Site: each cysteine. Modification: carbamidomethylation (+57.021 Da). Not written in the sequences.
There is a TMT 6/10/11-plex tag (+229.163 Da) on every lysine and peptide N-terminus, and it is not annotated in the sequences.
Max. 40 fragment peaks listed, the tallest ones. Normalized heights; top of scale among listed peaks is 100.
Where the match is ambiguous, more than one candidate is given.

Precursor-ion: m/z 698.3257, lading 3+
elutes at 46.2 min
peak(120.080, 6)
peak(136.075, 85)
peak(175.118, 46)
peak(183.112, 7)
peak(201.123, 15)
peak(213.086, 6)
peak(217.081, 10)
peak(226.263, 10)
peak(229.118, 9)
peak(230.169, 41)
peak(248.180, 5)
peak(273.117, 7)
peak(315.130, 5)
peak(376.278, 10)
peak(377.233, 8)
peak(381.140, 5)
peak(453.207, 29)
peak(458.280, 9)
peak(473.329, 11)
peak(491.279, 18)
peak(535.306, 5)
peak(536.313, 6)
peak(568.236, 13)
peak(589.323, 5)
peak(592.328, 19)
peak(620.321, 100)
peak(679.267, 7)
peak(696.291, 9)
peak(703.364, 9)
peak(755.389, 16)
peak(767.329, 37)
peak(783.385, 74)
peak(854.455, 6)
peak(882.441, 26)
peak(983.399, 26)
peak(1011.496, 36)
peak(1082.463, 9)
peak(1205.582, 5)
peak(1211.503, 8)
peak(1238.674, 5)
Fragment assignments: 175.12 [y1 +R], 453.21 [y3 +YD], 568.24 [y4 +D], 696.29 [y5 +Q], 767.33 [y6 +A], 983.40 [y8 +TD], 1082.46 [y9 +V], 1211.50 [y10 +E], 377.23 [b1 +F], 491.28 [b2 +N], 620.32 [b3 +E], 783.39 [b4 +Y], 882.44 [b5 +V], 1011.50 [b6 +E], 273.12 [y2-NH3], 679.27 [y5-NH3], 592.33 [a3], 755.39 [a4], 854.46 [a5], 183.11 [internal VT-H2O], 201.12 [internal VT], 217.08 [internal TD], 229.12 [internal VE], 315.13 [internal DAQ], 120.08 [Imm-F], 136.08 [Imm-Y], 230.17 [cleaved tag]
Call: FNEYVEVTDAQDYDR (confidence 0.99)
Mods: only the fixed ones
Calculated monoisotopic mass: 2091.9588 Da
Bond coverage: 12 of 14
Observed mass: 2091.955 Da

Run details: The sample comes from Homo sapiens. Experimental condition: strain: SaOS-2; material: osteosarcoma cells; tmt mix: MST4 overexpression and empty vector control, three replicates each. Digestion protease: trypsin. Precursors were fragmented using HCD; instrument: Orbitrap Fusion.